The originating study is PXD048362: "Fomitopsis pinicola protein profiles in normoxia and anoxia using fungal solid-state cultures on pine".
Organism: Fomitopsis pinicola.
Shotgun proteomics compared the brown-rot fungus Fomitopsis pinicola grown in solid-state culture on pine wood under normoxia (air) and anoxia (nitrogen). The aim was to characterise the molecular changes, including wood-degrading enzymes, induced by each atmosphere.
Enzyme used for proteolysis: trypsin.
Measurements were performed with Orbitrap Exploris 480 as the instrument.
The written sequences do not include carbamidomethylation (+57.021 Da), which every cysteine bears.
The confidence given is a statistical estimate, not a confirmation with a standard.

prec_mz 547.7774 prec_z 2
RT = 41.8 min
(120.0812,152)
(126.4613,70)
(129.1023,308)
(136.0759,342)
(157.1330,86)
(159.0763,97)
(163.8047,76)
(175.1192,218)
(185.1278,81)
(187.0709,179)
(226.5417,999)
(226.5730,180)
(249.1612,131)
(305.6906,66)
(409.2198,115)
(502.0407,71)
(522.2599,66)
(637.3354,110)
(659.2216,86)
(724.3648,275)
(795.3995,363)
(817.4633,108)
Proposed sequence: GEIASIDAYR, 0.99
Calculated monoisotopic mass: 1093.5404 Da
Explained intensity: 45%
Cleavages seen: 6 of 9
Protein match: Structural maintenance of chromosomes protein (DAEQUDRAFT_737112, A0A165RQL8)
Protein positions: 398-407
Order not shown by the fragments: G1-E2, I6-D7, A8-Y9
Identified fragments:
(120.0812,152) (?)
(126.4613,70) (?)
(129.1023,308) (?)
(136.0759,342) (imm(Y))
(157.1330,86) (internal-IA-CO)
(159.0763,97) (a2)
(163.8047,76) (?)
(175.1192,218) (y1)
(185.1278,81) (internal-IA)
(187.0709,179) (b2)
(226.5417,999) (?)
(226.5730,180) (?)
(249.1612,131) (?)
(305.6906,66) (?)
(409.2198,115) (y3)
(502.0407,71) (?)
(522.2599,66) (?)
(637.3354,110) (y5)
(659.2216,86) (?)
(724.3648,275) (y6)
(795.3995,363) (y7)
(817.4633,108) (?)